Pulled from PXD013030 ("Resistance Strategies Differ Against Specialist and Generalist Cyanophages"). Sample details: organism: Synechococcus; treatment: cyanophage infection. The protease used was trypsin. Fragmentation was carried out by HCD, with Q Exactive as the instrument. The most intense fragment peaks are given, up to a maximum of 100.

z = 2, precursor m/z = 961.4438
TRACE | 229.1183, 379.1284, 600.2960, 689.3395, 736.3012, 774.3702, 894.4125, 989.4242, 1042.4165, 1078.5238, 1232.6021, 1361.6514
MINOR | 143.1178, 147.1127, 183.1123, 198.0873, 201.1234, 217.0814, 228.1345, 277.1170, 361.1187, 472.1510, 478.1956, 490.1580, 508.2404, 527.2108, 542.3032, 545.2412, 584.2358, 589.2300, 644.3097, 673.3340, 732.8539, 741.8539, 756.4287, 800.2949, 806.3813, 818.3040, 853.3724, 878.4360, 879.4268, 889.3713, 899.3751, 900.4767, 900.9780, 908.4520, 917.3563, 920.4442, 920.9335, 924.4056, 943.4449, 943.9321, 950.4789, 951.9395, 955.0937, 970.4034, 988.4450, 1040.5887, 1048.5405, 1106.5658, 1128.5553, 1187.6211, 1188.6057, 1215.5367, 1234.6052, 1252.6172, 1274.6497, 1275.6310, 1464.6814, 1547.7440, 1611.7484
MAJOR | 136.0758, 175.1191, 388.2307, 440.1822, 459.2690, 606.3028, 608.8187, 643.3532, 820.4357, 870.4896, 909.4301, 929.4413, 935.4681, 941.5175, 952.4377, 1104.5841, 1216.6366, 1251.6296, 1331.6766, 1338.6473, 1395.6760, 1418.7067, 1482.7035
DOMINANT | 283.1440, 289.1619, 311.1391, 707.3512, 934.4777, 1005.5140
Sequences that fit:
- YFESGSM[+15.9949]VANLTM[+15.9949]AVNR | 99%
Monoisotopic mass: 1920.8710 Da | Measured neutral mass: 1920.873 Da
Peak annotations: 136.08 is imm(Y) | 175.12 is y1 | 217.08 is int(ES) | 228.13 is int(NL) | 277.12 is int(FE) | 283.14 is a2 | 289.16 is y2 | 311.14 is b2 | 379.13 is int(SGSM[+15.9949]) | 388.23 is y3 | 440.18 is b3 | 459.27 is y4 | 527.21 is b4 | 542.30 is y5-CH4SO | 584.24 is b5 | 606.30 is y5 | 643.35 is y6-CH4SO | 689.34 is y6-H2O | 707.35 is y6 | 732.85 is y14-H2O++ | 741.85 is y14++ | 800.29 is b7-H2O | 806.38 is y15++ | 818.30 is b7 | 820.44 is y7 | 853.37 is b8-CH4SO | 924.41 is b9-CH4SO | 929.44 is prec-CH4SO++ | 934.48 is y8 | 941.52 is y9-CH4SO | 952.44 is prec-H2O++ | 970.40 is b9-H2O | 1005.51 is y9 | 1040.59 is y10-CH4SO | 1104.58 is y10 | 1187.62 is y11-CH4SO | 1215.54 is b11 | 1251.63 is y11 | 1274.65 is y12-CH4SO | 1331.68 is y13-CH4SO | 1338.65 is y12 | 1395.68 is y13 | 1418.71 is y14-CH4SO | 1482.70 is y14 | 1547.74 is y15-CH4SO | 1611.75 is y15